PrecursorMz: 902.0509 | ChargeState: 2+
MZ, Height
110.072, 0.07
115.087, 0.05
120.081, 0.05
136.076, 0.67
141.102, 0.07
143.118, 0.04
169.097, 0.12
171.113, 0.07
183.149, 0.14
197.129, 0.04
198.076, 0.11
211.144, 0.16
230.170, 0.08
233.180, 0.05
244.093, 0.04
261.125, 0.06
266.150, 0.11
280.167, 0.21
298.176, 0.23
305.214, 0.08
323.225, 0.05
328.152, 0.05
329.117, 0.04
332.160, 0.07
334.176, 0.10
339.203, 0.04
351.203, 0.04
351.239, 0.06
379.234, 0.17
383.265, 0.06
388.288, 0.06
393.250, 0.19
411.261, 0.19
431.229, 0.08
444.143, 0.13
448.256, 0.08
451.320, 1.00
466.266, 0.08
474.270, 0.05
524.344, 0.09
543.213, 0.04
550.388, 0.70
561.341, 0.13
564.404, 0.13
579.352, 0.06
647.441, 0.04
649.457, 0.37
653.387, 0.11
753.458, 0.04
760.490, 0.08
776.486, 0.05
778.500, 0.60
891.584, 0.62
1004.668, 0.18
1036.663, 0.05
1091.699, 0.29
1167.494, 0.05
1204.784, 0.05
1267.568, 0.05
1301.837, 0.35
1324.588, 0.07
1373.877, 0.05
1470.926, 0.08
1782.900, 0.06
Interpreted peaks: 451.320 = y1, 550.388 = y2, 649.457 = y3, 778.500 = y4, 891.584 = y5, 1004.668 = y6, 1091.699 = y7, 1204.784 = y8, 1301.837 = y9, 171.113 = b2, 334.176 = b3, 431.229 = b4, 760.490 = y4-H2O, 143.118 = a2, 141.102 = int. PA-CO, 169.097 = int. PA, 183.149 = int. PL-CO, 211.144 = int. PL, 261.125 = int. YP, 266.150 = int. PAP, 280.167 = int. PLS-H2O, 298.176 = int. PLS, 332.160 = int. YPA, 379.234 = int. PAPL, 411.261 = int. PLSI, 466.266 = int. PAPLS, 524.344 = int. PLSII, 579.352 = int. PAPLSI, 653.387 = int. PLSIIE, 136.076 = imm. Y, 305.214 = cleaved tag
Peptide matches:
- GLYPAPLSIIEVVK[TMTpro]	0.99
Molecular formula: C80[13C]7H144N16[15N]2O22
Calculated mass: 1802.0878 Da
Matched intensity: 77%
Bonds covered: 12 of 13
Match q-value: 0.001
Source protein: Trifunctional enzyme subunit alpha, mitochondrial (HADHA, A0A9F2NGY9)
Measured neutral mass: 1802.087 Da

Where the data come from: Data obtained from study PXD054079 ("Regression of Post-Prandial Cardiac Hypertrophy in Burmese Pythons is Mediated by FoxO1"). Biological source: Python bivittatus. Recorded for this sample: material: heart ventricle tissue; mixed: pooled feeding timepoints (TMT multiplex). Enzyme used for proteolysis: trypsin. The spectra were recorded on Q Exactive HF-X. Fragment m/z values are singly charged equivalents where a charge could be assigned, and as recorded otherwise.